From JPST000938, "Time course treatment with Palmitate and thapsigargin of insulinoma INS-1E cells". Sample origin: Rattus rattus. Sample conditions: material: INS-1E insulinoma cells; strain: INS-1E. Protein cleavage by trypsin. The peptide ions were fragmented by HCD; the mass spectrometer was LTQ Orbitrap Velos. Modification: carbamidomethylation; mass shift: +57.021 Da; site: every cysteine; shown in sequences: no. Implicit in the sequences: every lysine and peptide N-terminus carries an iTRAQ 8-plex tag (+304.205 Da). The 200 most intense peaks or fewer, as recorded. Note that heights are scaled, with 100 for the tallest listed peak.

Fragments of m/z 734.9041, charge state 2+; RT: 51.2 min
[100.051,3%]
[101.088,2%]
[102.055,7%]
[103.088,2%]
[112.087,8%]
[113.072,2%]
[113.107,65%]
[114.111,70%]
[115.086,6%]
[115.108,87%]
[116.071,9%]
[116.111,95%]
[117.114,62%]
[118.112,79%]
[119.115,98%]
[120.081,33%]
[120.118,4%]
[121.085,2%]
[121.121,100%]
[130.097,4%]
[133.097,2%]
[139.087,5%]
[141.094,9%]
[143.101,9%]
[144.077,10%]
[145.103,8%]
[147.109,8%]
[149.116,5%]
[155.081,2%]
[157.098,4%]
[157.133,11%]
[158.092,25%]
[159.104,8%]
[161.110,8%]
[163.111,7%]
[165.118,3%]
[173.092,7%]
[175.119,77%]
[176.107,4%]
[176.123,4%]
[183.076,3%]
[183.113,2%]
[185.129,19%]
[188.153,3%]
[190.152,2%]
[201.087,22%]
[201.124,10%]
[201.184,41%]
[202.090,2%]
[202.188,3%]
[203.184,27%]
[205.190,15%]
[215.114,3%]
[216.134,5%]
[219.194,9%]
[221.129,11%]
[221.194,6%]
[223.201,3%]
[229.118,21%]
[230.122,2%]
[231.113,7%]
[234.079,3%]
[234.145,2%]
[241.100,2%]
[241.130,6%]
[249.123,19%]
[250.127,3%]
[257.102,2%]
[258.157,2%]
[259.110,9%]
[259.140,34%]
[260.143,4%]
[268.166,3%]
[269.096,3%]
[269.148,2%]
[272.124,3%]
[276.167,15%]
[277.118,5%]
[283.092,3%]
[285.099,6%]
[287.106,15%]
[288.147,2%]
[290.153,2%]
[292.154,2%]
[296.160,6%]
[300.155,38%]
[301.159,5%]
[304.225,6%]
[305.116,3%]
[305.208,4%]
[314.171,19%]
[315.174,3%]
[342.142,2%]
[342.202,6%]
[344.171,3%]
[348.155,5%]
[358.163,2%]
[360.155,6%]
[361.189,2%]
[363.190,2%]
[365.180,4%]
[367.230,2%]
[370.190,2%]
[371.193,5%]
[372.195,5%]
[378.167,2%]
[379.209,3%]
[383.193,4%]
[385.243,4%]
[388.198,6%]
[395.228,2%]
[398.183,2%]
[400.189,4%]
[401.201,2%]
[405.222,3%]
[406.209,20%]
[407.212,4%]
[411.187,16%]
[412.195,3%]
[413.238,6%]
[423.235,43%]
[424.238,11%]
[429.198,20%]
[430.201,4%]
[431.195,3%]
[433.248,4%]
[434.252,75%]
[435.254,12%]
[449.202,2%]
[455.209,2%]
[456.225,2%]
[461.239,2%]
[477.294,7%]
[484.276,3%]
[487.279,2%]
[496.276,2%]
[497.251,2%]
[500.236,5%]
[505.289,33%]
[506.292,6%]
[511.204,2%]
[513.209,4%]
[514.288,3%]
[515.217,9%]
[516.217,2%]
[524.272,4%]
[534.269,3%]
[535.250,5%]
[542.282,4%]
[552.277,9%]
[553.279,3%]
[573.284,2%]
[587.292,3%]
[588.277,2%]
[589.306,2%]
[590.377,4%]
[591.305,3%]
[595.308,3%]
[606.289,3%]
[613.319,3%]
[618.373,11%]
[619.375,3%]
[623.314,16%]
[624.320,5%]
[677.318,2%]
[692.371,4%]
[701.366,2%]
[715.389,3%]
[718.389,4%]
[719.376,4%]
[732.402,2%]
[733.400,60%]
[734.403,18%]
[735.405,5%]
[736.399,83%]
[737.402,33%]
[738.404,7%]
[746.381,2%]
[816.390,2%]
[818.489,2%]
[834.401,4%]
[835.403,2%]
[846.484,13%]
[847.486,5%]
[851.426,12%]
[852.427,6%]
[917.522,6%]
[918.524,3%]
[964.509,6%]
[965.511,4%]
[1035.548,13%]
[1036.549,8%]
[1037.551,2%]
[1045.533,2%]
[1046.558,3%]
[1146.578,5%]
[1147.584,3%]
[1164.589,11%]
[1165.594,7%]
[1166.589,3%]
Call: EALDLAEFTR
Reliability: very high
Could also be: -
Modifications: only the fixed ones | Explained intensity: 67% | Bond coverage: 8 of 9 | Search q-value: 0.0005 | Precursor neutral mass: 1467.794 Da | Stretches of unproven order: D4-L5
Peak assignments:
- 102.055: imm. E
- 112.087: imm. R-NH3
- 113.107: tag reporter
- 114.111: tag reporter
- 115.108: tag reporter
- 116.111: tag reporter
- 117.114: tag reporter
- 118.112: tag reporter
- 119.115: tag reporter
- 120.118: tag reporter
- 121.121: tag reporter
- 157.133: internal AL-CO
- 158.092: y1-NH3
- 173.092: internal AE-CO
- 175.119: y1
- 176.123: y1 isotope
- 183.076: internal AE-H2O
- 185.129: internal AL
- 201.087: internal AE
- 201.124: internal LD-CO
- 202.090: internal AE isotope
- 221.129: internal FT-CO
- 229.118: internal LD
- 230.122: internal LD isotope
- 231.113: internal FT-H2O
- 249.123: internal FT
- 250.127: internal FT isotope
- 258.157: y2-H2O
- 259.110: internal EF-H2O
- 259.140: y2-NH3
- 260.143: y2-NH3 isotope
- 276.167: y2
- 277.118: internal EF
- 296.160: internal LAE-H2O
- 300.155: internal ALD
- 301.159: internal ALD isotope
- 305.208: whole tag
- 314.171: internal LAE
- 315.174: internal LAE isotope
- 342.202: internal LDL
- 348.155: internal AEF
- 360.155: internal EFT-H2O
- 378.167: internal EFT
- 405.222: y3-H2O
- 406.209: y3-NH3
- 407.212: y3-NH3 isotope
- 413.238: internal ALDL
- 423.235: y3
- 424.238: y3 isotope
- 429.198: internal DLAE
- 430.201: internal DLAE isotope
- 434.252: b1
- 435.254: b1 isotope
- 449.202: internal AEFT
- 461.239: internal LAEF
- 477.294: a2
- 487.279: b2-H2O
- 505.289: b2
- 506.292: b2 isotope
- 534.269: y4-H2O
- 535.250: y4-NH3
- 552.277: y4
- 553.279: y4 isotope
- 590.377: a3
- 606.289: y5-NH3
- 618.373: b3
- 619.375: b3 isotope
- 623.314: y5
- 624.320: y5 isotope
- 715.389: b4-H2O
- 718.389: y6-H2O
- 719.376: y6-NH3
- 818.489: a5
- 834.401: y7-NH3
- 835.403: y7-NH3 isotope
- 846.484: b5
- 847.486: b5 isotope
- 851.426: y7
- 852.427: y7 isotope
- 917.522: b6
- 918.524: b6 isotope
- 964.509: y8
- 965.511: y8 isotope
- 1035.548: y9
- 1036.549: y9 isotope
- 1037.551: y9 2nd isotope
- 1046.558: b7